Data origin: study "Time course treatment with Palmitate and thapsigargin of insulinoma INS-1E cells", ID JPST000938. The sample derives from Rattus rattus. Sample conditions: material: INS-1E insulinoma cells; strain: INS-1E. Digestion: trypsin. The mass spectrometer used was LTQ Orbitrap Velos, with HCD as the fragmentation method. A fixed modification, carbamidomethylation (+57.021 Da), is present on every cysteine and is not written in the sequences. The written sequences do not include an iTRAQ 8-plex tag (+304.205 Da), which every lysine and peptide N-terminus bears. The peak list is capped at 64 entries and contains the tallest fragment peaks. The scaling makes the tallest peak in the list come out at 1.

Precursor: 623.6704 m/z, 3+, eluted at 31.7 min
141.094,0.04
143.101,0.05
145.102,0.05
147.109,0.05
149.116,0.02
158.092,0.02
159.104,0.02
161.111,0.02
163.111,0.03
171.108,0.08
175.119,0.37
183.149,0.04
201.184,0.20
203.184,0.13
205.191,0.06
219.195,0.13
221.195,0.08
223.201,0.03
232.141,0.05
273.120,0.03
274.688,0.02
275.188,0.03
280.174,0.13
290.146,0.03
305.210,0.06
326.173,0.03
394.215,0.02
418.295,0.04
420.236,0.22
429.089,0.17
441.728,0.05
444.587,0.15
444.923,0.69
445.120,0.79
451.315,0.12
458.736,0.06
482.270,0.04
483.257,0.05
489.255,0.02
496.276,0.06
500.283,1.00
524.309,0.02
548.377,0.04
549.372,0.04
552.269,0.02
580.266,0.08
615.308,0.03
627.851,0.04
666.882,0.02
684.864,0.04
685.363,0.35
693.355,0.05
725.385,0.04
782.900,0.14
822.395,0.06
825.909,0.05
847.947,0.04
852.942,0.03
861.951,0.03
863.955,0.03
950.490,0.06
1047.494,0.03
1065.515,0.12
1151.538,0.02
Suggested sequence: DCLEKDPIDR
Confidence in the match: 0.99
Lower-ranked matches: none close
Elemental formula: C65[13C]14H133N21[15N]2O26S
Calculated mass: 1867.9923 Da
Intensity explained: 39%
Bond coverage: 8 of 9
Order not shown by the fragments: P7-I8
Ions assigned: 175.119 y1, 290.146 y2, 500.283 y4, 615.308 y5, 524.309 y6++, 725.385 y9++, 420.236 b1, 580.266 b2, 693.355 b3, 822.395 b4, 627.851 b5++, 685.363 b6++, 847.947 b9++, 158.092 y1-NH3, 273.120 y2-NH3, 482.270 y4-H2O, 483.257 y4-NH3, 552.269 a2, 326.173 internal DPI, 305.210 intact tag